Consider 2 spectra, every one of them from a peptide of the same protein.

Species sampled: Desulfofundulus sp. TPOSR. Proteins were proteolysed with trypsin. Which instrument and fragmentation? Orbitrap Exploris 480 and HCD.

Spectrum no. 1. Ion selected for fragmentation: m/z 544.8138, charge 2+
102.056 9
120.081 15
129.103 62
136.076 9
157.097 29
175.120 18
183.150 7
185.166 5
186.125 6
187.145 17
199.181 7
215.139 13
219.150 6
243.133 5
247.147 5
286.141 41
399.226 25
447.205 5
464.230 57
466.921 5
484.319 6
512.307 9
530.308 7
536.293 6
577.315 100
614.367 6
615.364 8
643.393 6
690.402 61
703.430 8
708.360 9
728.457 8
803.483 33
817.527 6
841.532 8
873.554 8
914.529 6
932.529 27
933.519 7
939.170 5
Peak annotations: Imm-E (102.056); a2 (129.103); b2 (157.097); y1 (175.120); int EL-CO (215.139); int EL (243.133); b3 (286.141); b4 (399.226); y4-NH3 (447.205); y4 (464.230); b5 (512.307); parent-NH3++ (536.293); y5 (577.315); y6 (690.402); y7 (803.483); y8 (932.529)
Top hit: GVELIIGMTR, confident, 99%

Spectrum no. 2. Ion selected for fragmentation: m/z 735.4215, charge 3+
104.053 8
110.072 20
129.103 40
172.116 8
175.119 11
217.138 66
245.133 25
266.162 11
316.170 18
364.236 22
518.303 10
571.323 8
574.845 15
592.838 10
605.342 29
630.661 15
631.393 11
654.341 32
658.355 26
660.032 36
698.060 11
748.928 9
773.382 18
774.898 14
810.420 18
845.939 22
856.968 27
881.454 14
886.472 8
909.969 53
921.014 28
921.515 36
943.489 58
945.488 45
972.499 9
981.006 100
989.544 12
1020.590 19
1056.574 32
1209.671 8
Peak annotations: Imm-H (110.072); y1 (175.119); b3 (364.236); y5 (571.323); b11++ (574.845); y11++ (592.838); b12++ (631.393); y6 (658.355); y19+++ (660.032); y15++ (748.928); y7 (773.382); y17++ (856.968); y8 (886.472); y18++ (921.014); b9 (921.515); y9 (943.489); y19++ (989.544); b10 (1020.590); y10 (1056.574)
Top hit: ILHKTDVGGVKIGLDSPEAVR, confident, 99%

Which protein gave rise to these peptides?
Acetyltransferase (SAMN02745219_01243, A0A1M6ELP2, Desulfofundulus thermosubterraneus).

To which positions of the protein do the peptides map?
ILHKTDVGGVKIGLDSPEAVR (506-526), GVELIIGMTR (557-566).

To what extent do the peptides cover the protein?
5% (31 of 671 residues).